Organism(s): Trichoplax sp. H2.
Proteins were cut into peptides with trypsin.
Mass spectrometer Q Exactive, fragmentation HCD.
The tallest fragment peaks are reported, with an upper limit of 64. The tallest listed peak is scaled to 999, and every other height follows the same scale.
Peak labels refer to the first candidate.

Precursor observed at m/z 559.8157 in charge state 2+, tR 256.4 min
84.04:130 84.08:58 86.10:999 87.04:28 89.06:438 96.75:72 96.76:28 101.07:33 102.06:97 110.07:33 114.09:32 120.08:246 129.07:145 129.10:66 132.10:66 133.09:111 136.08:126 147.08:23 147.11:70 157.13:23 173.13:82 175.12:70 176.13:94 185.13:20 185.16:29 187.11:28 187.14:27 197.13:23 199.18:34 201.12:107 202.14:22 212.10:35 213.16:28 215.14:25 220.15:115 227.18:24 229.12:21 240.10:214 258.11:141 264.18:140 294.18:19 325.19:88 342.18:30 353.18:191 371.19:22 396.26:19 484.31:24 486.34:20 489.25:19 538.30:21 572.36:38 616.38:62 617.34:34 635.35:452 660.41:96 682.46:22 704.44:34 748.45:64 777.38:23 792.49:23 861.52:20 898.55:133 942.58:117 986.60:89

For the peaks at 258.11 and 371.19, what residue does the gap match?
The residue matching the gap of 113.08 is leucine or isoleucine (L/I), residue mass 113.08.

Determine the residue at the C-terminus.
Lysine, K.

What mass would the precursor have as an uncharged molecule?
By the relation M = (m/z − 1.00728) × 2, M is 1117.617 Da.

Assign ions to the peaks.
y1 +K = 147.11; y2 +F = 294.18; y4 +PF = 538.30; y5 +P = 635.35; y6 +L = 748.45; y7 +I = 861.52; b2 +EQ = 258.11; b3 +I = 371.19; y1-H2O = 129.10; b2-H2O = 240.10; b3-H2O = 353.18; a1 = 102.06; internal IL-CO = 199.18; internal IL = 227.18; internal PPF = 342.18; internal PPFF = 489.25; immonium E-H2O = 84.04; immonium K-NH3 = 84.08; immonium L/I = 86.10; immonium Q = 101.07; immonium F = 120.08

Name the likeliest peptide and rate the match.
1. EQILPPFFK [0.99]

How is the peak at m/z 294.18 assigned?
Assignment for m/z 294.18: y2, i.e. the last 2 residues (FK), charge 1+.

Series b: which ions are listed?
b2 and b3.

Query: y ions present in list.
y1, y2, y4, y5, y6 and y7.

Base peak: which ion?
m/z 86.10 is identified as immonium L/I, representing the immonium ion of leucine or isoleucine.